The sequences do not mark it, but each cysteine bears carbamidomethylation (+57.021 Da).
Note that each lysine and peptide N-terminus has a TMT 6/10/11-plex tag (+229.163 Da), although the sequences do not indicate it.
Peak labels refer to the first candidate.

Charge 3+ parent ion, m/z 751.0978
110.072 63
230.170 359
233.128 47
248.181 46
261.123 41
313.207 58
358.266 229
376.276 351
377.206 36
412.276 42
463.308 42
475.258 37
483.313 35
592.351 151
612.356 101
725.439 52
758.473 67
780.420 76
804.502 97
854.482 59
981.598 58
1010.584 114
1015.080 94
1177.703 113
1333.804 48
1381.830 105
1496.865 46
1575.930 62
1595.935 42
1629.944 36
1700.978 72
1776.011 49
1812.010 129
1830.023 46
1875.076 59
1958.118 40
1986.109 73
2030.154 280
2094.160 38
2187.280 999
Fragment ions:
230.17	whole tag
358.27	y1-H2O
376.28	y1
377.21	b1
412.28	b2-CH4SO
483.31	b3-CH4SO
592.35	y3
612.36	b4-CH4SO
725.44	b5-CH4SO
804.50	y5
854.48	b6-CH4SO
1010.58	b7-CH4SO
1177.70	y8
1333.80	y9
1496.87	b11-CH4SO
1575.93	y11
1595.94	b12-CH4SO
1776.01	y13
1812.01	b14-CH4SO
1875.08	y14
Best match: M(+15.99)VAELERPYILVTDK, probability 0.99
Modified residues: oxidation on M1
Chemical formula: C96[13C]8H173N21[15N]2O29S
Theoretical neutral mass: 2250.2699 Da
Explained intensity: 48%
Neutral mass: 2250.272 Da
Residues the ladder does not order: A3-E4, L5-E6, P8-I10, L11-V12, T13-D14

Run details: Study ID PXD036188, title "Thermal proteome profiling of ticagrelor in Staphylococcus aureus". The sample originates from Staphylococcus aureus. Recorded for this sample: tmt mix: ticagrelor doses and temperatures (2D thermal proteome profiling). Proteins were digested with trypsin. The spectra were recorded on Q Exactive.